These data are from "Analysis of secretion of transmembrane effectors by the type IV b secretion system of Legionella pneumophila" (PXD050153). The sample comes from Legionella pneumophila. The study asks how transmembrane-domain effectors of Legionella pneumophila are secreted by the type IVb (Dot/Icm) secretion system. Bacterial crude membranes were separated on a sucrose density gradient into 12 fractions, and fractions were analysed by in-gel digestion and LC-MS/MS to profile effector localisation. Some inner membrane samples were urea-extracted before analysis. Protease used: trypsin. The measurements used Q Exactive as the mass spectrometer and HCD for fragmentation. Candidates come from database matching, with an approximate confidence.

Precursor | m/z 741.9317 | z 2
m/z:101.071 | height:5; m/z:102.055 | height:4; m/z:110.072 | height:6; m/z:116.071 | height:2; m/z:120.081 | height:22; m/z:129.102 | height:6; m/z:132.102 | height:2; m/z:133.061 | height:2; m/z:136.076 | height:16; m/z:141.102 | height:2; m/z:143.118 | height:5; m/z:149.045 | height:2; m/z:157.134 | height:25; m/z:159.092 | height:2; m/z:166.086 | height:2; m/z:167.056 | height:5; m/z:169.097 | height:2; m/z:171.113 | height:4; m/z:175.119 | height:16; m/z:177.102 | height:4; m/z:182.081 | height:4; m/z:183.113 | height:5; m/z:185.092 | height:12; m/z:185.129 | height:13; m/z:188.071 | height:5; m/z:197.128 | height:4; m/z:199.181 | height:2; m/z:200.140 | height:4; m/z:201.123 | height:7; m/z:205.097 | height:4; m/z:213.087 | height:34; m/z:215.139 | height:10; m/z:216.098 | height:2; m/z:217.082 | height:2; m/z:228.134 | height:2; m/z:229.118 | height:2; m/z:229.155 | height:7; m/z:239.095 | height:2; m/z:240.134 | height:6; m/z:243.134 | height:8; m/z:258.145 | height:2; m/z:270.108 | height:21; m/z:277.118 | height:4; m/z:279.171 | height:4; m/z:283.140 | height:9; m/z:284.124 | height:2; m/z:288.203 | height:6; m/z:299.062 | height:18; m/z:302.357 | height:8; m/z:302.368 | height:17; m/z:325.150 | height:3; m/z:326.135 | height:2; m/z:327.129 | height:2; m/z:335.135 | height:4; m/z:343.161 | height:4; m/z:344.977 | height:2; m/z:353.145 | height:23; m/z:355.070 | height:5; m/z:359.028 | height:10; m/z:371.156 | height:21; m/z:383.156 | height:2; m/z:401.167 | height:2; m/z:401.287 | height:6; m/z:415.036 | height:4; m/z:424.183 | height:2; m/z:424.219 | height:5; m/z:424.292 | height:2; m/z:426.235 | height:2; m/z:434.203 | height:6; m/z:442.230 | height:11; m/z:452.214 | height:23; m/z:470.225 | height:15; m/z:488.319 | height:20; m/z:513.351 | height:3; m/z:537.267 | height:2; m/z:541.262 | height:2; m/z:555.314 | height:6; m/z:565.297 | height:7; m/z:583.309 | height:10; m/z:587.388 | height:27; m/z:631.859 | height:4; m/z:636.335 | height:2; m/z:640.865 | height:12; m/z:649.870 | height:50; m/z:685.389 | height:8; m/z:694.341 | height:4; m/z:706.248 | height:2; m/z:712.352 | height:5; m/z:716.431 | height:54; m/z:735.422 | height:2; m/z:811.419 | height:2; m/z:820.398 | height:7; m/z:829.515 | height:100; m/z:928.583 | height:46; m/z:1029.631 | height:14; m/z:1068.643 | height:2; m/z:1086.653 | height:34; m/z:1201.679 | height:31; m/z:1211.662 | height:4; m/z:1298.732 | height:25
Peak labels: {"102.055": "E immonium", "141.102": "AP-CO internal", "157.134": "a2", "169.097": "AP internal", "175.119": "y1", "183.113": "TV-H2O internal", "185.092": "PD-CO internal", "185.129": "b2", "201.123": "TV internal", "213.087": "PD internal", "215.139": "LE-CO internal", "229.118": "EV internal", "240.134": "GTV-H2O internal", "243.134": "LE internal", "258.145": "GTV internal", "270.108": "PDG internal", "284.124": "APD internal", "288.203": "y2", "371.156": "PDGT internal", "401.287": "y3", "470.225": "PDGTV internal", "488.319": "y4", "537.267": "b6-H2O", "583.309": "PDGTVL internal", "587.388": "y5", "636.335": "b7-H2O", "640.865": "y12-H2O^2", "649.870": "y12^2", "685.389": "y13^2", "716.431": "y6", "829.515": "y7", "928.583": "y8", "1029.631": "y9", "1068.643": "y10-H2O", "1086.653": "y10", "1201.679": "y11", "1298.732": "y12"}
Call: LAPDGTVLEVSLIR (confidence 99%)
Theoretical neutral mass: 1481.8453 Da
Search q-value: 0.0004
Protein's organism: Legionella pneumophila
Neutral mass: 1481.849 Da
Order not shown by the fragments: none